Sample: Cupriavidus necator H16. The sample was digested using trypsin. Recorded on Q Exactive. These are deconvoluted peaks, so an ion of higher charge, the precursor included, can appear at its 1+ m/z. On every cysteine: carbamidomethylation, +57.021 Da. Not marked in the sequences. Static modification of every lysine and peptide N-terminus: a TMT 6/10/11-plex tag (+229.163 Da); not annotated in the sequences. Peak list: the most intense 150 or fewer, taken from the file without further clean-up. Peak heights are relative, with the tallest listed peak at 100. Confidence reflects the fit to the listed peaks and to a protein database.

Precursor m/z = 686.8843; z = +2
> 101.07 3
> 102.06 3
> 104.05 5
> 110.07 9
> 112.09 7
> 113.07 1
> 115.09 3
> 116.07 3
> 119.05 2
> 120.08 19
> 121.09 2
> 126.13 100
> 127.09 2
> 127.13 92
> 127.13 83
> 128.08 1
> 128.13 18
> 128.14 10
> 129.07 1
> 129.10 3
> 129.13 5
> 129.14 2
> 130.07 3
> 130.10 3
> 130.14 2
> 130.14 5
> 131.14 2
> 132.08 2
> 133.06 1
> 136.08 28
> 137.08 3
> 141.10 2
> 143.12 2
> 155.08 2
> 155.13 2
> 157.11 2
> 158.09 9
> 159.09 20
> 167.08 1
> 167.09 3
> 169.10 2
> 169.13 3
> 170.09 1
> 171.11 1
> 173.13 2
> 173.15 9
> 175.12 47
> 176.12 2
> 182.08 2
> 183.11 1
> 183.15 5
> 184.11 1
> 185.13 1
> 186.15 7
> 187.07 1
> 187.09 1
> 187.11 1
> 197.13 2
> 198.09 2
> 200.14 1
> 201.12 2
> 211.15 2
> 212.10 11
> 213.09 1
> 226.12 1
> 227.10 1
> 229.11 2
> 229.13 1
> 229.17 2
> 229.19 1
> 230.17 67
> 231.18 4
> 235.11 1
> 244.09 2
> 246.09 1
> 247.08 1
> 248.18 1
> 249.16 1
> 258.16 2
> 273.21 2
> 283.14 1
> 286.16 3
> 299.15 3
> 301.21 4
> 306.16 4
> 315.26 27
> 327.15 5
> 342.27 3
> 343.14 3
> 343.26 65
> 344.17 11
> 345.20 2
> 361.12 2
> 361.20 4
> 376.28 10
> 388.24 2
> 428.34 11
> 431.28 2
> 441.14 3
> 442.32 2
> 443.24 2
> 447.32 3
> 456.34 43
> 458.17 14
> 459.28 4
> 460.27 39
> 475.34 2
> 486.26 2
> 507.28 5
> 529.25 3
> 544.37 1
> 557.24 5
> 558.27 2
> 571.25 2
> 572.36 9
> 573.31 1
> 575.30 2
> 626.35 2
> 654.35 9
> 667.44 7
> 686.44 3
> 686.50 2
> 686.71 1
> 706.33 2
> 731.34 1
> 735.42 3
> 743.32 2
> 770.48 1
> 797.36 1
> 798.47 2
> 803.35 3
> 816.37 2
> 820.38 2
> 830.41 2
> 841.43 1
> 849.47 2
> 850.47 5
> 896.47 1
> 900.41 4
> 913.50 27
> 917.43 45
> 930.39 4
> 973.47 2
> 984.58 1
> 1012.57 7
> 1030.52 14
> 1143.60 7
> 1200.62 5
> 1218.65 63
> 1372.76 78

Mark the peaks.
104.05 imm(M), 112.09 imm(R-NH3), 126.13 reporter, 127.13 reporter, 127.13 reporter, 128.13 reporter, 128.14 reporter, 129.13 reporter, 129.14 reporter, 130.14 reporter, 130.14 reporter, 131.14 reporter, 157.11 y1-H2O, 158.09 y1-NH3, 159.09 imm(W), 175.12 y1, 176.12 y1 isotope, 183.15 int IP-CO, 184.11 int PN-CO, 211.15 int IP, 212.10 int PN, 230.17 intact tag, 231.18 intact tag isotope, 246.09 int NM, 247.08 int MD, 258.16 int VW-CO, 286.16 int VW, 315.26 a1, 343.14 int PNM, 343.26 b1, 344.17 y2-NH3, 361.12 int NMD, 361.20 y2, 428.34 a2, 443.24 y3-NH3, 456.34 b2, 458.17 int PNMD, 460.27 y3, 557.24 int PNMDV, 558.27 y4-NH3, 575.30 y4, 667.44 b4, 706.33 y5, 743.32 int PNMDVW, 770.48 a5, 798.47 b5, 803.35 y6-NH3, 820.38 y6, 896.47 b6-NH3, 900.41 y7-NH3, 913.50 b6, 917.43 y7, 984.58 a7, 1012.57 b7, 1030.52 y8, 1372.76 precursor

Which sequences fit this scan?
LIPNMDVWR
Match confidence: 99%
Other contenders: n/a

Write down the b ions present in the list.
b1, b2, b4, b5, b6 and b7.

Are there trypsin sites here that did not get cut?
None.

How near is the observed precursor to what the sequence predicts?
Theoretical m/z = 686.8841, thus error = +0.3 ppm.

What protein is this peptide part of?
Transketolase (tktA, Q0K6Z9), residues 496 to 504.